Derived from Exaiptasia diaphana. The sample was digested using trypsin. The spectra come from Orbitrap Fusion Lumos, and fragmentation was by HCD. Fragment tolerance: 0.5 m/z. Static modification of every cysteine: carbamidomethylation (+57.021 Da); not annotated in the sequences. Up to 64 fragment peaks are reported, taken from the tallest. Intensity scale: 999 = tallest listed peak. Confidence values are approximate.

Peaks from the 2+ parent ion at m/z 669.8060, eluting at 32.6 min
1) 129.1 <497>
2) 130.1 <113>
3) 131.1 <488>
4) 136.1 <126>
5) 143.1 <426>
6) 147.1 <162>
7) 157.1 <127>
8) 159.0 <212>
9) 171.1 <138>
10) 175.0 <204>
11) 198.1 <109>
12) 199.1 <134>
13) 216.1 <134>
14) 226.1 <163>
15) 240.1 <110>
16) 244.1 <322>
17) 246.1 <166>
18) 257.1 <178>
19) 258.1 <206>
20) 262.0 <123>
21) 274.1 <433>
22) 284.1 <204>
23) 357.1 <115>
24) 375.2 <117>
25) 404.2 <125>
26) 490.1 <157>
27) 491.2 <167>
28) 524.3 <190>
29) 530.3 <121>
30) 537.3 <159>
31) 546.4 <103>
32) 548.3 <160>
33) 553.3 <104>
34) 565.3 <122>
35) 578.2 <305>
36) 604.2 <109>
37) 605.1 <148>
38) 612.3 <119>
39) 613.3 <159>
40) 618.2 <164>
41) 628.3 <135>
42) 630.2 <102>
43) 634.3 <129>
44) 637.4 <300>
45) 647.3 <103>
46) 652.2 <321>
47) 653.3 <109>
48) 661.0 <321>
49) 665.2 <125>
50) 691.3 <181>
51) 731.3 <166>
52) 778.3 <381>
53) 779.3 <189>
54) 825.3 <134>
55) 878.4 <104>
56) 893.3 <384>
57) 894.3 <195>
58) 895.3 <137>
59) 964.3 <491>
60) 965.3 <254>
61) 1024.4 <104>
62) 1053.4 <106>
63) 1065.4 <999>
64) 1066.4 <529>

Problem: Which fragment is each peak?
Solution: 129.1: y(1)-H2O, 147.1: y(1), 226.1: y(2)-H2O, 244.1: y(2), 246.1: a(2), 274.1: b(2), 357.1: b(3)-H2O, 375.2: b(3), 404.2: y(3), 491.2: y(4), 578.2: y(5), 613.3: y(11)++, 630.2: b(6)-H2O, 661.0: prec-H2O++, 691.3: y(6), 778.3: y(7), 779.3: y(7) 13C, 893.3: y(8), 894.3: y(8) 13C, 964.3: y(9), 965.3: y(9) 13C, 1065.4: y(10), 1066.4: y(10) 13C

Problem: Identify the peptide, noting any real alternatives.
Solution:
* LCTADSLSSCPK 99%